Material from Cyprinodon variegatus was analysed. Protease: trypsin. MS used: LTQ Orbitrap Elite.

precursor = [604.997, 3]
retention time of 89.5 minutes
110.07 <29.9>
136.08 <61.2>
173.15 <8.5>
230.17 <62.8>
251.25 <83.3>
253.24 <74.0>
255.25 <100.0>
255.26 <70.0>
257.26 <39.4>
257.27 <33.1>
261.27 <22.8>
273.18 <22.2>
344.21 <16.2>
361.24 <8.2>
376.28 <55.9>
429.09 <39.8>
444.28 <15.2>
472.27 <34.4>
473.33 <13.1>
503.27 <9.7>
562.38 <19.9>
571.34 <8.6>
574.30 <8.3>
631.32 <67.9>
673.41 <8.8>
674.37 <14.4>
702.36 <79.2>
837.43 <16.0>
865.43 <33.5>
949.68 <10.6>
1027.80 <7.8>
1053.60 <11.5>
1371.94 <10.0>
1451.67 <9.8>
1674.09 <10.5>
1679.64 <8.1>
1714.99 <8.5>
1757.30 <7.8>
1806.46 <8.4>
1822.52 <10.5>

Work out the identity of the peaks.
136.08 Y immonium; 230.17 cleaved tag; 273.18 y3-NH3²⁺; 376.28 y1; 503.27 b3; 562.38 y3; 574.30 b4; 631.32 b5; 673.41 y4-H2O; 674.37 a6; 702.36 b6; 837.43 a7; 865.43 b7

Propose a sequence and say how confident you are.
1. (+229.16)-DASAGAYVGTESVK(+229.16), probability 0.99

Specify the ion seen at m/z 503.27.
The ion observed at m/z 503.27 is b3. It represents the first 3 residues (DAS), charge 1+.

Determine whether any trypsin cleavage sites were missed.
No.

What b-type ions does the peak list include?
b3, b4, b5, b6 and b7.